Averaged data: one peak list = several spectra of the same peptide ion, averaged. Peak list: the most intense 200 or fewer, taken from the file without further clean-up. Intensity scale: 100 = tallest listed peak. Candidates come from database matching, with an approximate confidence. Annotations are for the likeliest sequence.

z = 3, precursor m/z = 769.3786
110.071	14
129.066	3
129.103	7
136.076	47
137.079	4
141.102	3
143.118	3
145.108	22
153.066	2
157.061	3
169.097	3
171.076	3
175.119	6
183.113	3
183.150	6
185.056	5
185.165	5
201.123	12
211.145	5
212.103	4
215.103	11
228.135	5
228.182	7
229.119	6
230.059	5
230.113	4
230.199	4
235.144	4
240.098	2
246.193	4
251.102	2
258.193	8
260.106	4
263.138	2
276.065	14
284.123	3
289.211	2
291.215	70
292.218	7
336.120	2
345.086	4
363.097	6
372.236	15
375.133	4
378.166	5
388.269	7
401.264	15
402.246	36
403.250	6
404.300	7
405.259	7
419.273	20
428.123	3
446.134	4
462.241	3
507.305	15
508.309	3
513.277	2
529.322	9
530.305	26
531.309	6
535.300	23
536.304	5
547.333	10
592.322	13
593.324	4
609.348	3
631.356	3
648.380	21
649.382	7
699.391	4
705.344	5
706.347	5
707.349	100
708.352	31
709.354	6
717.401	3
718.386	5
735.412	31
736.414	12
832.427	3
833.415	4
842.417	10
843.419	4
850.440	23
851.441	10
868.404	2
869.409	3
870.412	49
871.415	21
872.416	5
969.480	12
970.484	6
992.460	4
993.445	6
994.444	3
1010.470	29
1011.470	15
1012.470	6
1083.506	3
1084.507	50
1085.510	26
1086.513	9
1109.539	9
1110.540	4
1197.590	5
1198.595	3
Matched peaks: imm Y at 136.076, imm Y 13C at 137.079, whole tag at 145.108, int(DI-28) at 201.123, int(TQ-18) at 212.103, int(VD) at 215.103, int(DI) at 229.119, int(TQ) at 230.113, a1 at 230.199, int(YV-28) at 235.144, b1 at 258.193, int(VC(cam)) at 260.106, int(YV) at 263.138, int(C(cam)D) at 276.065, y1 at 291.215, y1 13C at 292.218, int(YGD) at 336.120, int(C(cam)DS-18) at 345.086, int(C(cam)DS) at 363.097, b2 at 372.236, int(VC(cam)D) at 375.133, int(DYV) at 378.166, y2-18 at 401.264, y2-17 at 402.246, y2-17 13C at 403.250, y2 at 419.273, a3 at 507.305, a3 13C at 508.309, y3-18 at 529.322, y3-17 at 530.305, y3-17 13C at 531.309, b3 at 535.300, b3 13C at 536.304, y3 at 547.333, b4 at 592.322, b4 13C at 593.324, y4-17 at 631.356, y4 at 648.380, y4 13C at 649.382, b5 at 707.349, b5 13C at 708.352, b5 13C2 at 709.354, y5-18 at 717.401, y5-17 at 718.386, y5 at 735.412, y5 13C at 736.414, y6-18 at 832.427, y6-17 at 833.415, a6 at 842.417, a6 13C at 843.419, y6 at 850.440, y6 13C at 851.441, b6 at 870.412, b6 13C at 871.415, b6 13C2 at 872.416, b7 at 969.480, b7 13C at 970.484, y7-18 at 992.460, y7-17 at 993.445, y7-17 13C at 994.444, y7 at 1010.470, y7 13C at 1011.470, y7 13C2 at 1012.470, b8 at 1084.507, b8 13C at 1085.510, b8 13C2 at 1086.513, y8 at 1109.539, y8 13C at 1110.540, b9 at 1197.590, b9 13C at 1198.595
Assignment: (itraq4)-LNYGDYVDIVC(cam)DSTQQK(itraq4) - very high
PTMs: an iTRAQ 4-plex tag on the N-terminus, carbamidomethylation on C11 and an iTRAQ 4-plex tag on K17; Formula: C94[13C]6H156N24[15N]2O34S; Calculated monoisotopic mass: 2305.1140 Da; Explained intensity: 86%; Backbone bonds with an ion: 16 of 16; Stretches of unproven order: none

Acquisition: In terms of species, the sample is from Plasmodium falciparum. Ion dissociation was performed by HCD.